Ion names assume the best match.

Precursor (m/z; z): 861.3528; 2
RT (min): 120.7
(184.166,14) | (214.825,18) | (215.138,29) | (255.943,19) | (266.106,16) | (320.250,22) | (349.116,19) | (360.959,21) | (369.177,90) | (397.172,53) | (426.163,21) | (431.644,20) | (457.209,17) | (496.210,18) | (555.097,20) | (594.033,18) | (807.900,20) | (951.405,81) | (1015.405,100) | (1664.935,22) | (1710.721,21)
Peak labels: a4 = 369.18 | b4 = 397.17 | y9-CH4SO = 951.41 | y9 = 1015.41
Top candidate: (-17.03)-QGDLYFPGSSDYM(+15.99)DK [60%]
Measured neutral mass: 1720.691 Da

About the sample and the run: Organism(s): Chlorobaculum tepidum TLS. Sample details: material: whole cell lysate; time: 40 hours post incubation. Cleavage enzyme: trypsin. Fragmentation was carried out by HCD.